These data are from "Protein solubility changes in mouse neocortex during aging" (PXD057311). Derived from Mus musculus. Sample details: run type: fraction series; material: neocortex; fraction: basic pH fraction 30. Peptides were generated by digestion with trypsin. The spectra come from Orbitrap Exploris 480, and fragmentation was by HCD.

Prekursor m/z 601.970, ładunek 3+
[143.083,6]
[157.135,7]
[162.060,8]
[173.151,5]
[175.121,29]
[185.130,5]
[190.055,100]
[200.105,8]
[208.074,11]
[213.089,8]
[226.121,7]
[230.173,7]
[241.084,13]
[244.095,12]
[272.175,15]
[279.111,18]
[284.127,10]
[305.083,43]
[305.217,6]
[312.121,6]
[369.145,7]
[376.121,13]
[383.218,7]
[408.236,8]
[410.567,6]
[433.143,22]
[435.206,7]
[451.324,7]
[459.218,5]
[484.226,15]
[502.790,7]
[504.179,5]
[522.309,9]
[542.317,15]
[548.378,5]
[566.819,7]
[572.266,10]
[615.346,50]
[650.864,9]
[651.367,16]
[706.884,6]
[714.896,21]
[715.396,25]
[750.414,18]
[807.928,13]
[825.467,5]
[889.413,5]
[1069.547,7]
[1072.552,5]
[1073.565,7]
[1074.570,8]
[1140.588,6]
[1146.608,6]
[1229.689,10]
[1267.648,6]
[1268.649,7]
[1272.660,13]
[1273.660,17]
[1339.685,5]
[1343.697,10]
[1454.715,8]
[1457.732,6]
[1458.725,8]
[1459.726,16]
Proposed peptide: [+42.0106]-M[+15.9949]DAGAAPQK[+304.2071]HMER, almost certain
Chemical formula: C68[13C]7H123N21[15N]2O24S2 | Calculated mass: 1802.8728 Da | Intensity explained: 58% | Organism: Mus musculus | Measured neutral mass: 1802.888 Da
Labelled peaks:
- b1, 190.055
- y7 2+, 615.346
- b2, 305.083
- y1, 175.121
- y10 2+ iso1, 715.396
- b4, 433.143
- y10 2+, 714.896
- y11 2+, 750.414
- y12 2+, 807.928
- b2-CH4SO, 241.084
- b3, 376.121
- internal DAG, 244.095
- y4, 572.266
- y7, 1229.689
- y8 2+, 650.864
- a1, 162.060
- internal AGA, 200.105
- y3, 435.206
- y6 2+, 566.819
- internal PQ, 226.121
- b4-CH4SO, 369.145
- y5 2+, 502.790
- b3-CH4SO, 312.121
- cleaved tag, 305.217
- internal AA, 143.083
- b5, 504.179